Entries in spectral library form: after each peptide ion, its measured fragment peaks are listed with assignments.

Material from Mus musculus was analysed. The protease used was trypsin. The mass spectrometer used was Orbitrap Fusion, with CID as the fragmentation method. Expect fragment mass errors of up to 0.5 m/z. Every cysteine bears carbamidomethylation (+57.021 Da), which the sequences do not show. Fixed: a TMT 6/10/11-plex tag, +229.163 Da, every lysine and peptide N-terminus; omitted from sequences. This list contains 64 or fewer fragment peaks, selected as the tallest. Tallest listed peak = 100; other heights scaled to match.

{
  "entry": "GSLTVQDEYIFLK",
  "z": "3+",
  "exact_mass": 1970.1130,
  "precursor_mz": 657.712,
  "ions": [[230.40, 2], [313.36, 2], [375.52, 4], [376.41, 65, "y1"], [377.40, 11, "y1 isotope"], [408.22, 3, "b6++"], [435.46, 3], [471.50, 3], [473.39, 6], [474.48, 3], [489.48, 31, "y2"], [490.65, 9, "y2 isotope"], [530.44, 13, "b8++"], [532.36, 2], [597.99, 2], [602.86, 3], [604.27, 3], [612.14, 52, "b9++"], [618.47, 6, "y3-H2O"], [619.53, 3, "y3-H2O isotope"], [629.15, 2], [635.34, 2], [636.47, 42, "y3"], [637.56, 11, "y3 isotope"], [638.50, 3], [639.30, 7], [640.42, 7], [641.71, 2], [642.82, 3, "y8++"], [643.82, 2], [644.64, 4], [645.69, 7], [647.16, 5], [648.88, 15], [651.38, 2], [668.69, 60, "b10++"], [687.37, 2, "b5"], [691.97, 2], [692.86, 2], [733.79, 2], [741.02, 6], [742.23, 89, "b11++"], [748.70, 5], [749.48, 8, "y4"], [750.40, 3, "y4 isotope"], [758.27, 2], [797.58, 3], [798.70, 100, "b12++"], [804.86, 3], [805.87, 3], [815.55, 3, "b6"], [833.99, 2], [855.34, 4], [856.39, 2], [880.24, 2], [911.64, 2], [912.53, 3], [988.56, 2], [1059.44, 7, "b8"], [1060.69, 3], [1071.38, 3], [1072.51, 3], [1222.44, 7], [1223.57, 5]]
}
Probability correct: 99%

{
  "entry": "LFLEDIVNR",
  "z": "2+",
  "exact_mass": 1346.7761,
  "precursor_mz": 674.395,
  "ions": [[230.32, 13], [315.42, 9, "a1"], [343.41, 15, "b1"], [376.39, 25], [476.36, 14], [487.53, 55], [490.42, 14, "b2"], [501.39, 100, "y4"], [502.50, 44, "y4 isotope"], [512.37, 5], [561.05, 35], [575.16, 5], [603.43, 8, "b3"], [604.31, 5], [616.38, 17, "y5"], [617.40, 10], [619.28, 6], [630.43, 5], [644.69, 5], [653.39, 13], [654.39, 5], [656.41, 13], [657.32, 15], [658.22, 15], [658.98, 16], [659.96, 7], [662.71, 10], [663.86, 8], [664.79, 8], [666.09, 65], [709.93, 5], [729.44, 6], [730.44, 5], [732.48, 17, "b4"], [733.47, 10, "b4 isotope"], [745.42, 8, "y6"], [746.53, 6], [758.56, 6], [759.48, 6], [775.39, 5], [815.96, 6], [824.58, 8], [847.44, 86, "b5"], [848.49, 53, "b5 isotope"], [849.57, 11], [858.30, 11, "y7"], [859.49, 7, "y7 isotope"], [872.59, 10], [873.55, 6], [960.52, 12, "b6"], [961.45, 7, "b6 isotope"], [973.42, 17], [974.51, 11], [1005.44, 23, "y8"], [1006.54, 14, "y8 isotope"], [1059.43, 8, "b7"], [1060.52, 7], [1119.47, 5], [1173.52, 6, "b8"], [1174.56, 6], [1189.41, 5], [1190.47, 19], [1191.47, 14], [1192.58, 10]]
}
Probability correct: 99%

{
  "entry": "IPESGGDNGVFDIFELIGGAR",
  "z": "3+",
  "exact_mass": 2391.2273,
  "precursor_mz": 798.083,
  "ions": [[303.27, 17, "y3"], [343.35, 29, "b1"], [344.30, 9], [360.34, 44, "y4"], [361.29, 10, "y4 isotope"], [376.17, 9], [443.15, 6], [457.17, 6], [458.23, 6], [460.05, 9], [461.20, 6], [465.24, 7], [473.35, 23, "y5"], [496.26, 6], [504.40, 6], [529.05, 19, "b9++"], [569.73, 19], [578.59, 32, "b10++"], [586.42, 13, "y6"], [620.24, 6], [651.60, 23], [668.28, 6], [673.51, 8], [709.37, 7, "b12++"], [715.33, 9, "y7"], [731.88, 11], [740.25, 7], [754.49, 6, "y14++"], [757.65, 6], [762.55, 17], [766.10, 39, "b13++"], [767.31, 8], [771.39, 7], [775.81, 7], [778.21, 12], [779.27, 10], [780.50, 80], [786.81, 12], [788.93, 15], [789.88, 11], [839.55, 13, "b14++"], [840.34, 7], [862.38, 14], [863.47, 12], [894.86, 5], [903.70, 7, "y18-H2O++"], [904.32, 12], [951.86, 6], [960.28, 24], [961.26, 56], [976.04, 5], [1008.08, 9, "b17-H2O++"], [1008.83, 6], [1017.41, 100, "b17++"], [1045.91, 37, "b18++"], [1056.42, 7], [1075.31, 6], [1090.44, 6], [1110.30, 10], [1155.32, 6], [1237.46, 14], [1238.50, 10], [1464.43, 7], [1465.59, 8]]
}
Probability correct: 99%

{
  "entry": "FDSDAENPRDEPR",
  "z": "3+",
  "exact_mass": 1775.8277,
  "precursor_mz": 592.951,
  "ions": [[175.26, 3, "y1"], [254.36, 1], [255.31, 1], [267.14, 1], [271.55, 3], [272.31, 29, "y2"], [273.23, 4], [288.40, 2], [306.26, 6], [355.21, 13], [371.22, 1], [376.53, 3], [385.43, 4, "y6++"], [391.35, 3], [401.38, 5, "y3"], [402.39, 1, "y3 isotope"], [419.33, 2], [433.45, 1], [442.60, 5, "y7++"], [473.56, 1], [492.72, 6], [516.28, 1], [533.47, 1], [536.34, 3], [541.23, 1], [542.60, 26, "y9++"], [547.21, 1], [551.32, 1], [556.93, 2], [558.28, 4], [559.32, 2], [560.28, 6], [561.19, 13], [571.13, 2], [575.19, 15], [576.43, 2], [577.23, 2], [578.26, 1], [579.25, 1], [581.49, 3], [583.49, 4], [584.63, 4], [587.08, 2], [612.30, 1], [631.60, 1], [640.33, 2], [643.66, 5, "y11++"], [653.21, 1], [683.38, 1], [689.12, 25, "b10++"], [694.34, 15, "b4"], [695.40, 4, "b4 isotope"], [739.69, 12], [745.15, 1], [752.35, 1], [753.64, 100, "b11++"], [755.22, 2], [801.88, 2], [810.60, 5], [812.47, 6], [894.37, 3, "b6"], [895.44, 2, "b6 isotope"], [1008.36, 1]]
}
Probability correct: 99%